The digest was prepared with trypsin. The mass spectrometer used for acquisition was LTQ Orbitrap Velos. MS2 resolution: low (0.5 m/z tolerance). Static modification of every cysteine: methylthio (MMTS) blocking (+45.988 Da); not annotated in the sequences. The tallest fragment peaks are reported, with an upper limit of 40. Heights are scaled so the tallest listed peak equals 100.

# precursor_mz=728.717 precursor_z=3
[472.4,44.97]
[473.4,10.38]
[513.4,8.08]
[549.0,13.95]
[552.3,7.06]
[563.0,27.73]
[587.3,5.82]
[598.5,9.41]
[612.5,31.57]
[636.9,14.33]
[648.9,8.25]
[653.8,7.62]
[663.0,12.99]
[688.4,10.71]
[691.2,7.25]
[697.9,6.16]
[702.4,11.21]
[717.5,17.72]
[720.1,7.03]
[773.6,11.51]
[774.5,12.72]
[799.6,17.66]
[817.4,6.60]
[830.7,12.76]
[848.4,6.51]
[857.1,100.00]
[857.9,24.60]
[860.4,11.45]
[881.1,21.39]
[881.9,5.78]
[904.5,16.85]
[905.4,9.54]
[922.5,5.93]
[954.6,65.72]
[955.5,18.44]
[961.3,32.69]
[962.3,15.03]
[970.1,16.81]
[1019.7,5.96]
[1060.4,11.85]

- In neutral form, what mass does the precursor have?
  2183.129 Da, the result of (m/z minus 1.00728) times 3.

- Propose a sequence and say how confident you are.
  LYFTLIHHVVTSADDPEVK - 0.99

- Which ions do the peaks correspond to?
  472.4 is y4, 473.4 is y4 isotope, 513.4 is b8(2+), 563.0 is b9(2+), 587.3 is y5, 612.5 is b10(2+), 636.9 is y17(3+), 648.9 is y12(2+), 653.8 is b11-H2O(2+), 663.0 is b11(2+), 691.2 is y18(3+), 702.4 is y6, 717.5 is y13(2+), 799.6 is b14(2+), 830.7 is y15(2+), 857.1 is b15(2+), 860.4 is y8, 881.1 is y16(2+), 954.6 is y17(2+), 961.3 is y9, 962.3 is y9 isotope, 970.1 is b17(2+), 1019.7 is b18(2+), 1060.4 is y10

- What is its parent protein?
  Pseudouridine-5'-phosphatase (BEMITA_LOCUS5343, A0A9P0A839), residues 147 to 165.

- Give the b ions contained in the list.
  b8, b9, b10, b11, b14, b15, b17 and b18.